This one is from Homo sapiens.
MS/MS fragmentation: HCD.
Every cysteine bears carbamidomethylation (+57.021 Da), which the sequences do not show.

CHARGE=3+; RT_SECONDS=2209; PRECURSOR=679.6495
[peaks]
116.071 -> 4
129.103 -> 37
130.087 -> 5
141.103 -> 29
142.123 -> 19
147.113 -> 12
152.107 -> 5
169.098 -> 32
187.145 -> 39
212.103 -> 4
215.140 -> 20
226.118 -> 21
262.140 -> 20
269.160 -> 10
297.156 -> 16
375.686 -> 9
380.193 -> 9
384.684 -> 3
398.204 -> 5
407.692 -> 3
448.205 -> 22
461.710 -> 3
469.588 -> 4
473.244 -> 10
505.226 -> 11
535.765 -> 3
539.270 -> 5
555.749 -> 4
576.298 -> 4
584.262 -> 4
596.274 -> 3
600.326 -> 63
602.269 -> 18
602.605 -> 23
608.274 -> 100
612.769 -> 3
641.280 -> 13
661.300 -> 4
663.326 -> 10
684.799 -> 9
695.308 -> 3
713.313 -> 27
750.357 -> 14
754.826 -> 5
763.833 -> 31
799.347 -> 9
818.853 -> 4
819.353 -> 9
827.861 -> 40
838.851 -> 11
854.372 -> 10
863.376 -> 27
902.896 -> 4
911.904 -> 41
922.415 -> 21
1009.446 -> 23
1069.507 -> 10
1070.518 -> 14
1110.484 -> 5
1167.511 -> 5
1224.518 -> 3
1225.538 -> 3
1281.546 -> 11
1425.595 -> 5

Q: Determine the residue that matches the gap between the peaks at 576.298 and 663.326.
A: The residue mass of serine (S) is 87.032, which matches the gap of 87.028.

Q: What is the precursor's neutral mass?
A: 2035.927 Da. Working: subtract the proton mass 1.00728 from the m/z, then multiply by 3.

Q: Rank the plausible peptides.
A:
* LTPAGATGSGGGTSGDSSKGEDK: 0.99

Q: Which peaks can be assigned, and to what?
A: 147.113: y1 +K, 262.140: y2 +D, 448.205: y4 +GE, 576.298: y5 +K, 663.326: y6 +S, 750.357: y7 +S, 375.686: y7++, 922.415: y9 +GD, 461.710: y9++, 1009.446: y10 +S, 505.226: y10++, 1110.484: y11 +T, 555.749: y11++, 1167.511: y12 +G, 584.262: y12++, 1224.518: y13 +G, 612.769: y13++, 1281.546: y14 +G, 641.280: y14++, 684.799: y15++ +S, 1425.595: y16 +G, 713.313: y16++, 763.833: y17++ +T, 799.347: y18++ +A, 827.861: y19++ +G, 863.376: y20++ +A, 911.904: y21++ +P, 608.274: y21+++, 215.140: b2 +LT, 129.103: y1-H2O, 130.087: y1-NH3, 754.826: y17-H2O++, 818.853: y19-H2O++, 819.353: y19-NH3++, 854.372: y20-H2O++, 902.896: y21-H2O++, 187.145: a2, 141.103: int PA-CO, 169.098: int PA, 226.118: int PAG, 297.156: int PAGA, 398.204: int PAGAT